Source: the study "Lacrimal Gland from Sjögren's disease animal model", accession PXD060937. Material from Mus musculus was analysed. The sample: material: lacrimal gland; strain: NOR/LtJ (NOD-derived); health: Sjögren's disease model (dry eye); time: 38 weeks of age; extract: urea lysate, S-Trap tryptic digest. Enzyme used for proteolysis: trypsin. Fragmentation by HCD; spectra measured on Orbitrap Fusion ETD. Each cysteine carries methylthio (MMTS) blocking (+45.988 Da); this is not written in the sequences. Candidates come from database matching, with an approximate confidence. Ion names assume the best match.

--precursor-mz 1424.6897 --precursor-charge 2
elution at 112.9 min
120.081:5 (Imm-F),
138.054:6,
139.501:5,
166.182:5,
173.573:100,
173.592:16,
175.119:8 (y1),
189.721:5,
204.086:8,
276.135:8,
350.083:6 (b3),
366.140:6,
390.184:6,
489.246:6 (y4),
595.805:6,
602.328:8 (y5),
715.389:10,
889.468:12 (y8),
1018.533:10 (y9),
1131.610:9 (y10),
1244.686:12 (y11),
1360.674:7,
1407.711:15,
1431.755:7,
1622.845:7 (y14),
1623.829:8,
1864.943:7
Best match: ACEVFQNFLQSQYIIESSILQADR
How sure: strong
Mods: only the fixed ones
Molecular formula: C125H194N32O40S2
Error: +2.7 ppm
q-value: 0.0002